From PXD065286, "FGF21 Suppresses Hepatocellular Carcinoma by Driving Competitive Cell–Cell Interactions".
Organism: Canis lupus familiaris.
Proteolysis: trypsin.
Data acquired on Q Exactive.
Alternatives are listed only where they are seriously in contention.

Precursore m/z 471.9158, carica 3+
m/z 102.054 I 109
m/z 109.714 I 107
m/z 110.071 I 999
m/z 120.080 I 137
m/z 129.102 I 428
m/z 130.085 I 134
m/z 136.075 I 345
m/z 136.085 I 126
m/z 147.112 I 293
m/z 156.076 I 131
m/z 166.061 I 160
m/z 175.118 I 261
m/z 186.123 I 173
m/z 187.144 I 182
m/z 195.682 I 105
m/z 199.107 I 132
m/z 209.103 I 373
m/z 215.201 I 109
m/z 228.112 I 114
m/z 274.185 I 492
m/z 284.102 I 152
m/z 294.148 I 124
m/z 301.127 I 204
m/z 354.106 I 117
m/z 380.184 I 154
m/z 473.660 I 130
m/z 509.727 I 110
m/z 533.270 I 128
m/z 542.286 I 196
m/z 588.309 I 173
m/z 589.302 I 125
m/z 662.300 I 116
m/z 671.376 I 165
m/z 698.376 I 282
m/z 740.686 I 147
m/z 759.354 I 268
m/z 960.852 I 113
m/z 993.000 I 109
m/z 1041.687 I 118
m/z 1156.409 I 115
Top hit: KPTSQIPETEQR, probability 0.90
Modifications: none; Calculated mass: 1412.7260 Da; Cleavages seen: 5 of 11; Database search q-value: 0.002; Source protein: MYB binding protein 1a (MYBBP1A, A0A8C0RN57); Residues: 492-503; Organism: Canis lupus; Order taken from the database: K1-Q5, T9-Q11
Explained peaks: 102.054: imm. E, 175.118: y1+, 199.107: b4-NH3++, 380.184: y6++, 533.270: y4+, 542.286: b5+, 662.300: y5+, 759.354: y6+